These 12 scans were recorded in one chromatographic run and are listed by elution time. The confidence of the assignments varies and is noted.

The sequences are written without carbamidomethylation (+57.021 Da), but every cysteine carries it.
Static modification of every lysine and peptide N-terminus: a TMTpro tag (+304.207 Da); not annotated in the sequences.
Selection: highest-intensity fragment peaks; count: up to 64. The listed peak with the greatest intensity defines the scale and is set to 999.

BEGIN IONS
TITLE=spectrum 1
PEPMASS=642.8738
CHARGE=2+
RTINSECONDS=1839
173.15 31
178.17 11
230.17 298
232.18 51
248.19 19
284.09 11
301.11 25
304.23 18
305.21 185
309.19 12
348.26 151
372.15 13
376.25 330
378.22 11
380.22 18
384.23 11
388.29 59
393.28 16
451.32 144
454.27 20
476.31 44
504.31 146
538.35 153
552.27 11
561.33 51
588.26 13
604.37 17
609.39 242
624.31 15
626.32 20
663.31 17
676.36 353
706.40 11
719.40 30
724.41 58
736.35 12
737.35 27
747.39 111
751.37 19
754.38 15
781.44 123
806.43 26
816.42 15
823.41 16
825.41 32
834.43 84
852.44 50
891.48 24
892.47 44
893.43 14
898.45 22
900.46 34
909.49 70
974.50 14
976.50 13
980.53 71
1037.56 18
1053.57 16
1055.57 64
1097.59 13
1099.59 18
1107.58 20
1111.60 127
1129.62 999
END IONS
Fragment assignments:
* 451.32 = y1 +K
* 538.35 = y2 +S
* 609.39 = y3 +A
* 724.41 = y4 +D
* 781.44 = y5 +G
* 909.49 = y6 +Q
* 376.25 = b1 +A
* 504.31 = b2 +Q
* 561.33 = b3 +G
* 676.36 = b4 +D
* 747.39 = b5 +A
* 834.43 = b6 +S
* 706.40 = y4-H2O
* 891.48 = y6-H2O
* 892.47 = y6-NH3
* 816.42 = b6-H2O
* 348.26 = a1
* 476.31 = a2
* 719.40 = a5
* 806.43 = a6
* 301.11 = QGD internal
* 372.15 = QGDA internal
* 305.21 = intact tag
Peptide candidates:
1. AQGDASK (very strong)
Formula: C42[13C]14H95N11[15N]4O18
Precursor mass error: -0.0 ppm
Taxon: Mus musculus
Precursor neutral mass: 1283.733 Da

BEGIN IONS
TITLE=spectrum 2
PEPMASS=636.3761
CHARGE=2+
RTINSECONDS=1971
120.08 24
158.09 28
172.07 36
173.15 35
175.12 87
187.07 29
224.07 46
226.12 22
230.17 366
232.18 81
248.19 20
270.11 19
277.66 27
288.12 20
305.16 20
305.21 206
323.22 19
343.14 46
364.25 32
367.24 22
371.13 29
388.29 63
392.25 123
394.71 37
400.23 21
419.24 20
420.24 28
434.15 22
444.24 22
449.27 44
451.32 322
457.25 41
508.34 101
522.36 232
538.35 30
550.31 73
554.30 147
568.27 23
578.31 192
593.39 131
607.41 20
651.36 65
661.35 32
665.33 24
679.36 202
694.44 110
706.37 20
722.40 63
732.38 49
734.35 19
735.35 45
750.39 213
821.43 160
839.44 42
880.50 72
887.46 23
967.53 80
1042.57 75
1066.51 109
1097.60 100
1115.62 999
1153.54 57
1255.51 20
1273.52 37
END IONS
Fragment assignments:
* 451.32 = y1 +K
* 522.36 = y2 +A
* 593.39 = y3 +A
* 694.44 = y4 +T
* 880.50 = y6 +GE
* 392.25 = b1 +S
* 449.27 = b2 +G
* 578.31 = b3 +E
* 679.36 = b4 +T
* 750.39 = b5 +A
* 821.43 = b6 +A
* 661.35 = b4-H2O
* 732.38 = b5-H2O
* 364.25 = a1
* 550.31 = a3
* 651.36 = a4
* 722.40 = a5
* 270.11 = GET-H2O internal
* 288.12 = GET internal
* 305.21 = intact tag
Peptide candidates:
1. SGETAAK (very strong)
Formula: C42[13C]14H96N10[15N]4O18
Precursor mass error: -0.1 ppm
Taxon: Mus musculus
Precursor neutral mass: 1270.738 Da

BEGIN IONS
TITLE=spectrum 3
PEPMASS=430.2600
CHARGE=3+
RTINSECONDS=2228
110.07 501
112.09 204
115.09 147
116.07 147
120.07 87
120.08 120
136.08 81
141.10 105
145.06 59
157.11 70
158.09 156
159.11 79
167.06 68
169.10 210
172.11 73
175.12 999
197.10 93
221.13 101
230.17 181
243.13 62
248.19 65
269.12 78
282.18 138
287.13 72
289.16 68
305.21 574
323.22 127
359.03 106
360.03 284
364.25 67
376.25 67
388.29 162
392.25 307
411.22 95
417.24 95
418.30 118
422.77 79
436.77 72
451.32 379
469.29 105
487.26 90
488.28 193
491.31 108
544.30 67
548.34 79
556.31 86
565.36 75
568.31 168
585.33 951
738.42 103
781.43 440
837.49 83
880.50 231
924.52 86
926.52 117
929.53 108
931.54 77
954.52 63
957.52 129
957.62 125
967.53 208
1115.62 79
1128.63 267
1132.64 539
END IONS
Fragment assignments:
* 175.12 = y1 +R
* 417.24 = y3 +LE
* 488.28 = y4 +A
* 585.33 = y5 +P
* 392.25 = b1 +S
* 491.31 = b2 +V
* 548.34 = b3 +G
* 436.77 = b6^2 +RPA
* 157.11 = y1-H2O
* 158.09 = y1-NH3
* 287.13 = y2-NH3
* 568.31 = y5-NH3
* 781.43 = y7-NH3
* 880.50 = y8-NH3
* 364.25 = a1
* 282.18 = PAL internal
* 411.22 = PALE internal
* 112.09 = imm R-NH3
* 305.21 = intact tag
Peptide candidates:
1. SVGRPALER (very strong)
Formula: C49[13C]7H98N16[15N]2O16
Precursor mass error: -0.2 ppm
Taxon: Mus musculus
Precursor neutral mass: 1287.758 Da

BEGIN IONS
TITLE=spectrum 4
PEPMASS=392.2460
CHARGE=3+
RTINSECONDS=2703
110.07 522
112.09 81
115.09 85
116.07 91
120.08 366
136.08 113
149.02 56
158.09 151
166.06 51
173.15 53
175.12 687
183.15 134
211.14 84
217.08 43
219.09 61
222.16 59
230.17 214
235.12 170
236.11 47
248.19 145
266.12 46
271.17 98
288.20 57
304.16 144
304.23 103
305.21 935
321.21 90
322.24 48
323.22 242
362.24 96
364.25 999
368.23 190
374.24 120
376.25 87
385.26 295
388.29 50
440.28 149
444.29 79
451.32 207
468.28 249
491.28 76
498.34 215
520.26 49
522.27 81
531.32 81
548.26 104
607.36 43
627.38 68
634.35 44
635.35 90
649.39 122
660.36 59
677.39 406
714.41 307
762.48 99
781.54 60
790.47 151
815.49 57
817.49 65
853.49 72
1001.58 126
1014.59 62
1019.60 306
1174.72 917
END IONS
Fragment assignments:
* 175.12 = y1 +R
* 288.20 = y2 +L
* 385.26 = y3 +P
* 498.34 = y4 +L
* 627.38 = y5 +E
* 714.41 = y6 +S
* 677.39 = b3 +RSE
* 790.47 = b4 +L
* 158.09 = y1-NH3
* 271.17 = y2-NH3
* 368.23 = y3-NH3
* 531.32 = b2-NH3
* 660.36 = b3-NH3
* 649.39 = a3
* 762.48 = a4
* 1174.72 = parent
* 112.09 = imm R-NH3
* 305.21 = intact tag
Peptide candidates:
1. RSELPLR (weak)
2. RSELPIR (weak)
These differ only by I and L, which have the same mass.
Precursor neutral mass: 1173.716 Da

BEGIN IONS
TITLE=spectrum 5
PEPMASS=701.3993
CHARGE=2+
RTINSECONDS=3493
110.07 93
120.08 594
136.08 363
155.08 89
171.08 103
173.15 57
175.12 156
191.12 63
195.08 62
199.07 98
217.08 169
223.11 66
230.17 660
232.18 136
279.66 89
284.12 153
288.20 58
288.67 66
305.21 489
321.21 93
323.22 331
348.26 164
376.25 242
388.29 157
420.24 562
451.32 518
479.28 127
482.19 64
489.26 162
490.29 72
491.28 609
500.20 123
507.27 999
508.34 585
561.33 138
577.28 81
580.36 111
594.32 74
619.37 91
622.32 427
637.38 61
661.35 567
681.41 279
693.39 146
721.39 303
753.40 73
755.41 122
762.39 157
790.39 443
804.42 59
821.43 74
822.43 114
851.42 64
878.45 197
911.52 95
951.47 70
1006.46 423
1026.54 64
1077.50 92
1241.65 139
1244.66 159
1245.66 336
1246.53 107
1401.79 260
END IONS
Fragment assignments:
* 451.32 = y1 +K
* 580.36 = y2 +E
* 681.41 = y3 +T
* 911.52 = y5 +MV
* 1026.54 = y6 +D
* 376.25 = b1 +A
* 491.28 = b2 +D
* 622.32 = b3 +M
* 721.39 = b4 +V
* 822.43 = b5 +T
* 951.47 = b6 +E
* 804.42 = b5-H2O
* 348.26 = a1
* 594.32 = a3
* 693.39 = a4
* 1401.79 = parent
* 305.21 = intact tag
Peptide candidates:
1. ADMVTEK (very strong)
Formula: C48[13C]14H106N10[15N]4O19S
Precursor mass error: +0.7 ppm
Taxon: Mus musculus
Precursor neutral mass: 1400.784 Da

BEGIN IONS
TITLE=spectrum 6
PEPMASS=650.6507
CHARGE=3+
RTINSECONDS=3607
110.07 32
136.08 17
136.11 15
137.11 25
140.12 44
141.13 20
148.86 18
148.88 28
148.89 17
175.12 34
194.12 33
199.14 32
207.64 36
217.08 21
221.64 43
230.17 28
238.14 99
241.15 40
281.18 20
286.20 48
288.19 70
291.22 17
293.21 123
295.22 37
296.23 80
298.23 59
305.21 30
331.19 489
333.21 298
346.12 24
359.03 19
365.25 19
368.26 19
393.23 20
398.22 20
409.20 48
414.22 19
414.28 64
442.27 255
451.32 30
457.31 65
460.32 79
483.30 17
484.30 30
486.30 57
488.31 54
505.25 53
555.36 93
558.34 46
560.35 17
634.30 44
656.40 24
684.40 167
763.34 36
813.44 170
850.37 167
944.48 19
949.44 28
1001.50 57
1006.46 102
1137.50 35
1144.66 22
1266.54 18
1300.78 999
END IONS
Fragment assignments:
* 175.12 = y1 +R
* 505.25 = y4 +MQA
* 634.30 = y5 +E
* 763.34 = y6 +E
* 850.37 = y7 +S
* 949.44 = y8 +V
* 1006.46 = y9 +G
* 1137.50 = y10 +M
* 1266.54 = y11 +E
* 442.27 = b1 +H
* 221.64 = b1^2
* 555.36 = b2 +L
* 684.40 = b3 +E
* 813.44 = b4 +E
* 944.48 = b5 +M
* 1001.50 = b6 +G
* 398.22 = b4-H2O^2
* 414.28 = a1
* 656.40 = a3
* 346.12 = SEE internal
* 110.07 = imm H
* 305.21 = intact tag
Peptide candidates:
1. HLEEMGVSEEMQAR (very strong)
Formula: C74[13C]7H133N21[15N]2O28S2
Precursor mass error: -0.2 ppm
Taxon: Mus musculus
Precursor neutral mass: 1948.930 Da

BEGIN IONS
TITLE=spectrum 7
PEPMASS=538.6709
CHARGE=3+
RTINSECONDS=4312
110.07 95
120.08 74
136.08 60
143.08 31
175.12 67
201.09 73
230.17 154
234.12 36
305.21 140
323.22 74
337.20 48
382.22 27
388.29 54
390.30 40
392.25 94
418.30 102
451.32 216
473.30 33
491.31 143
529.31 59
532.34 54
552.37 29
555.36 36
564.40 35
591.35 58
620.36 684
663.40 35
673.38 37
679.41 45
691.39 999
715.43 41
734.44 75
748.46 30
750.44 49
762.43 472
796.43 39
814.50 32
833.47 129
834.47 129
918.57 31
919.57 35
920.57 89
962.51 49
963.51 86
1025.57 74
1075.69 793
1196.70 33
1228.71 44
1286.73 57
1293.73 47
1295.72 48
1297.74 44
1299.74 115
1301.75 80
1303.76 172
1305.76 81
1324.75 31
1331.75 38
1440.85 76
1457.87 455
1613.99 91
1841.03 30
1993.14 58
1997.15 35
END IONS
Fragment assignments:
* 451.32 = y1 +K
* 1196.70 = y8
* 418.30 = b1 +L
* 532.34 = b2 +N
* 679.41 = b3 +F
* 750.44 = b4 +A
* 748.46 = y4-NH3
* 918.57 = y6-NH3
* 390.30 = a1
* 1613.99 = parent
* 120.08 = imm F
* 305.21 = intact tag
* 919.57 = y6-NH3 iso1
Peptide candidates:
1. LNFAVASRK (strong)
Formula: C61[13C]14H126N16[15N]4O18
Precursor mass error: -0.1 ppm
Taxon: Mus musculus
Precursor neutral mass: 1612.991 Da

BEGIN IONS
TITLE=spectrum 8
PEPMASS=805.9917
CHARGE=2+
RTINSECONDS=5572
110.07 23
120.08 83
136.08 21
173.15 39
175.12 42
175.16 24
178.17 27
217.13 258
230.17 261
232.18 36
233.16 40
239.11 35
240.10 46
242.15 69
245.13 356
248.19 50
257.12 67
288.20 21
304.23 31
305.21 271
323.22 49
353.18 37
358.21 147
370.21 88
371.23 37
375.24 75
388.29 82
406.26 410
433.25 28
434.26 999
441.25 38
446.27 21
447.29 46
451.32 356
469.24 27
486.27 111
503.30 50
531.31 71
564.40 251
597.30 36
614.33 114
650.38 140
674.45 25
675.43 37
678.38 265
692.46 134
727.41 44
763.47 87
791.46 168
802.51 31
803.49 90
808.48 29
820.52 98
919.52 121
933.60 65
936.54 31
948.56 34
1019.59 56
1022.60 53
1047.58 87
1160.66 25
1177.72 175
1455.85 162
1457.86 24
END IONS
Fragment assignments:
* 451.32 = y1 +K
* 564.40 = y2 +L
* 692.46 = y3 +Q
* 820.52 = y4 +Q
* 933.60 = y5 +L
* 1177.72 = y7 +PF
* 434.26 = b1 +E
* 531.31 = b2 +P
* 678.38 = b3 +F
* 791.46 = b4 +L
* 919.52 = b5 +Q
* 1047.58 = b6 +Q
* 1160.66 = b7 +L
* 674.45 = y3-H2O
* 675.43 = y3-NH3
* 802.51 = y4-H2O
* 803.49 = y4-NH3
* 406.26 = a1
* 650.38 = a3
* 763.47 = a4
* 217.13 = PF-CO internal
* 242.15 = LQ internal
* 245.13 = PF internal
* 257.12 = QQ internal
* 358.21 = PFL internal
* 370.21 = LQQ internal
* 486.27 = PFLQ internal
* 614.33 = PFLQQ internal
* 727.41 = PFLQQL internal
* 120.08 = imm F
* 305.21 = intact tag
Peptide candidates:
1. EPFLQQLK (very strong)
Formula: C63[13C]14H125N13[15N]4O19
Precursor mass error: -0.0 ppm
Taxon: Mus musculus
Precursor neutral mass: 1609.969 Da

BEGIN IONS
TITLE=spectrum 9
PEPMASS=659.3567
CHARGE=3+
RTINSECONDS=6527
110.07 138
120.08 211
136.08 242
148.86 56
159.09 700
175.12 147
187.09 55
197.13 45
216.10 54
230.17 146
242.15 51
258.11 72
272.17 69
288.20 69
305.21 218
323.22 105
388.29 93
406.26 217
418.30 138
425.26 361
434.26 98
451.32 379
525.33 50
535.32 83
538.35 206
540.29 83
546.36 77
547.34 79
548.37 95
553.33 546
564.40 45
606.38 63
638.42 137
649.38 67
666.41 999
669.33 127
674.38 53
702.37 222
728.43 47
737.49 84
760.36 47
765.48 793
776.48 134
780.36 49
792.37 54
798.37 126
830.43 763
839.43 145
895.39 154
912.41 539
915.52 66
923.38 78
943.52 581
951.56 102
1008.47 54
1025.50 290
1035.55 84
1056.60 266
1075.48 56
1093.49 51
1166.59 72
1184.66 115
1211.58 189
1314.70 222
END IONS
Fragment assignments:
* 175.12 = y1 +R
* 288.20 = y2 +L
* 425.26 = y3 +H
* 540.29 = y4 +D
* 669.33 = y5 +E
* 798.37 = y6 +E
* 912.41 = y7 +N
* 1025.50 = y8 +I
* 1211.58 = y9 +W
* 406.26 = b1 +T
* 553.33 = b2 +F
* 666.41 = b3 +L
* 765.48 = b4 +V
* 951.56 = b5 +W
* 780.36 = y6-H2O
* 895.39 = y7-NH3
* 1008.47 = y8-NH3
* 535.32 = b2-H2O
* 525.33 = a2
* 638.42 = a3
* 737.49 = a4
* 110.07 = imm H
* 120.08 = imm F
* 159.09 = imm W
* 305.21 = intact tag
Peptide candidates:
1. TFLVWINEEDHLR (very strong)
Formula: C85[13C]7H139N21[15N]2O25
Precursor mass error: -0.3 ppm
Taxon: Mus musculus
Precursor neutral mass: 1975.048 Da

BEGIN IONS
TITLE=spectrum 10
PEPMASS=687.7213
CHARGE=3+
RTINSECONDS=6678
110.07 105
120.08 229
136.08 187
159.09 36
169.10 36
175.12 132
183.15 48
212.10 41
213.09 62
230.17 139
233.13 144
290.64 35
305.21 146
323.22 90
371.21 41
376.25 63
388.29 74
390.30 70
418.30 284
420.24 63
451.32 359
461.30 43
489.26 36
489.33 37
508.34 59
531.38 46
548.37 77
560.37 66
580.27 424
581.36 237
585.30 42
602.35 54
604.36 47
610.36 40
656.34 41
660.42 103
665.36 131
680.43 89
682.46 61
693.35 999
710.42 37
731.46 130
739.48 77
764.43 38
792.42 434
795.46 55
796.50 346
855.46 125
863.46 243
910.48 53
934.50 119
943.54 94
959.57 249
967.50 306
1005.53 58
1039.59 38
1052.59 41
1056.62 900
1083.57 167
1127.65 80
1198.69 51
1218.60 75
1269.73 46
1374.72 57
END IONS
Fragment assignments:
* 175.12 = y1 +R
* 682.46 = y6
* 739.48 = y7 +G
* 796.50 = y8 +G
* 959.57 = y9 +Y
* 1056.62 = y10 +P
* 1127.65 = y11 +A
* 1198.69 = y12 +A
* 1269.73 = y13 +A
* 420.24 = b1 +D
* 580.27 = b2 +C
* 693.35 = b3 +L
* 792.42 = b4 +V
* 863.46 = b5 +A
* 934.50 = b6 +A
* 1005.53 = b7 +A
* 1039.59 = y10-NH3
* 665.36 = a3
* 764.43 = a4
* 169.10 = AP internal
* 212.10 = GGP internal
* 585.30 = PYGGPI internal
* 136.08 = imm Y
* 305.21 = intact tag
Peptide candidates:
1. DCLVAAAPYGGPIALLR (very strong)
Formula: C87[13C]7H154N22[15N]2O25S
Precursor mass error: +0.4 ppm
Taxon: Mus musculus
Precursor neutral mass: 2060.142 Da
Likely co-fragmented peptide: ILEAPDFYVQMK (3+), giving y1 451.32, b2 531.38, b3 660.42, y3 710.42, b4 731.46, b6 943.54

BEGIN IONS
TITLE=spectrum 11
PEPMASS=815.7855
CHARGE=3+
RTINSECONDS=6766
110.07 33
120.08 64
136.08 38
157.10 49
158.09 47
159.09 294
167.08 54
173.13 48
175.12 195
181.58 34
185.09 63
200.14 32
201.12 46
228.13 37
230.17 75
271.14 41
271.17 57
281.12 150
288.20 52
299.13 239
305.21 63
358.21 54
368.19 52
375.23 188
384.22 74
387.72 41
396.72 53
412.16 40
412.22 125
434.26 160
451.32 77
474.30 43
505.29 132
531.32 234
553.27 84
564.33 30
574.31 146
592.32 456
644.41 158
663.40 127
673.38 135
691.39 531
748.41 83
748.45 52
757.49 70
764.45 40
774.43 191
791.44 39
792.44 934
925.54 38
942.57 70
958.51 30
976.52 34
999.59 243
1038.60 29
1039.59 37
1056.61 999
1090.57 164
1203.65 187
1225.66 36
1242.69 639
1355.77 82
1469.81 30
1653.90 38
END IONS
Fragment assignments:
* 175.12 = y1 +R
* 288.20 = y2 +I
* 375.23 = y3 +S
* 474.30 = y4 +V
* 531.32 = y5 +G
* 644.41 = y6 +L
* 757.49 = y7 +L
* 942.57 = y9 +QG
* 999.59 = y10 +G
* 1056.61 = y11 +G
* 1242.69 = y12 +W
* 1355.77 = y13 +L
* 1469.81 = y14 +N
* 1653.90 = y16 +PS
* 434.26 = b1 +E
* 505.29 = b2 +A
* 592.32 = b3 +S
* 691.39 = b4 +V
* 792.44 = b5 +T
* 976.52 = b7 +PS
* 1090.57 = b8 +N
* 1203.65 = b9 +L
* 158.09 = y1-NH3
* 271.17 = y2-NH3
* 358.21 = y3-NH3
* 925.54 = y9-NH3
* 1038.60 = y11-H2O
* 1039.59 = y11-NH3
* 1225.66 = y12-NH3
* 574.31 = b3-H2O
* 673.38 = b4-H2O
* 774.43 = b5-H2O
* 958.51 = b7-H2O
* 564.33 = a3
* 663.40 = a4
* 764.45 = a5
* 157.10 = GV internal
* 167.08 = PS-H2O internal
* 173.13 = VT-CO internal
* 185.09 = PS internal
* 200.14 = NL-CO internal
* 201.12 = VT internal
* 228.13 = NL internal
* 281.12 = PSN-H2O internal
* 299.13 = PSN internal
* 412.22 = PSNL internal
* 159.09 = imm W
* 305.21 = intact tag
Peptide candidates:
1. EASVTPSNLWGGQGLLGVSIR (very strong)
Formula: C102[13C]7H178N28[15N]2O33
Precursor mass error: -0.1 ppm
Taxon: Mus musculus
Precursor neutral mass: 2444.335 Da

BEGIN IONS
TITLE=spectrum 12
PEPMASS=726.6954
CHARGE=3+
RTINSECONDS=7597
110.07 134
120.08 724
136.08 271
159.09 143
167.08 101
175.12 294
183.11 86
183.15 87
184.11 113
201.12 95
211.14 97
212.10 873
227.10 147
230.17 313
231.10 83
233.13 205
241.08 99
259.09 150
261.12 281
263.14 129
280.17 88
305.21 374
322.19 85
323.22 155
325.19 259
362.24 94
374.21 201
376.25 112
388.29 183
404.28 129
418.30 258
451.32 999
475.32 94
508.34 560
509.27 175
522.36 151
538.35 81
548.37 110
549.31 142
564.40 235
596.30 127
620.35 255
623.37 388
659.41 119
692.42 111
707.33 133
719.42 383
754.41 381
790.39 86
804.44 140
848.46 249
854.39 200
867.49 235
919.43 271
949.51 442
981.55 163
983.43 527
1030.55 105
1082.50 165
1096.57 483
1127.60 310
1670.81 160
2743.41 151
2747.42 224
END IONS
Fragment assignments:
* 175.12 = y1 +R
* 322.19 = y2 +F
* 549.31 = y4 +NL
* 620.35 = y5 +A
* 719.42 = y6 +V
* 848.46 = y7 +E
* 949.51 = y8 +T
* 1096.57 = y9 +F
* 362.24 = b1 +G
* 509.27 = b2 +M[+15.9949]
* 596.30 = b3 +S
* 854.39 = b5 +EE
* 983.43 = b6 +E
* 1082.50 = b7 +V
* 707.33 = b4-H2O
* 790.39 = b5-CH4SO
* 919.43 = b6-CH4SO
* 120.08 = imm F
* 305.21 = intact tag
Peptide candidates:
1. GM[+15.9949]SEEEVFTEVANLFR (very strong)
Formula: C89[13C]7H149N21[15N]2O32S
Precursor mass error: +0.4 ppm
Taxon: Mus musculus
Precursor neutral mass: 2177.064 Da

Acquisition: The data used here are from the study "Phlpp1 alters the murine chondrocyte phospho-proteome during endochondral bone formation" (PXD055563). organism=Mus musculus. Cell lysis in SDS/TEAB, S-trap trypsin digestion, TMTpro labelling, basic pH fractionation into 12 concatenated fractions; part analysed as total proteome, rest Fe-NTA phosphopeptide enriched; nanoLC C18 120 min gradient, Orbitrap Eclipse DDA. Conditions of this sample: material: chondrocytes; extract: total protein (unenriched); fraction: 12. Cleavage enzyme: trypsin.